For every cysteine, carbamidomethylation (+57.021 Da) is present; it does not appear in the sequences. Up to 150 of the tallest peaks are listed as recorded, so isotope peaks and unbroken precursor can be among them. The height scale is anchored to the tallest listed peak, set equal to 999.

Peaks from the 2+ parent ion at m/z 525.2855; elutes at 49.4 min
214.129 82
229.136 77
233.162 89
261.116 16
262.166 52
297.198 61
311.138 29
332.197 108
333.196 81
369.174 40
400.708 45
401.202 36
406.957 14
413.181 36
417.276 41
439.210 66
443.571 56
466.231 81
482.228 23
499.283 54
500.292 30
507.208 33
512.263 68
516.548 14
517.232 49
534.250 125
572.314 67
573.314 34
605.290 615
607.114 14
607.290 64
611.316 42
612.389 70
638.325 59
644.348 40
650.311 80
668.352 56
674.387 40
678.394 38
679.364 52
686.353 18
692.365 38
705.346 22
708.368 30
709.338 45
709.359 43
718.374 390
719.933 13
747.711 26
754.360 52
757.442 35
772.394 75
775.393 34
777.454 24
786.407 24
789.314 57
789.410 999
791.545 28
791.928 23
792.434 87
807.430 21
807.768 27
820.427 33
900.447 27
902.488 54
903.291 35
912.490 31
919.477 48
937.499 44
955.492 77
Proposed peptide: FLALAEETR
Assignment confidence: 99%
PTMs: none | Elemental formula: C47H76N12O15 | Precursor error: +1.1 ppm | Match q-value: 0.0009 | Order taken from the database: E6-R9
Marked peaks:
- 534.250: y4
- 605.290: y5 +A
- 718.374: y6 +L
- 789.410: y7 +A
- 902.488: y8 +L
- 332.197: b3 +FLA
- 233.162: a2

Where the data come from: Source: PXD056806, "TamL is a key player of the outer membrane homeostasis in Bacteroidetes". Sampled organism(s): Flavobacterium johnsoniae. The sample: medium: CYE medium. The protease used was trypsin. Source instrument: timsTOF Pro.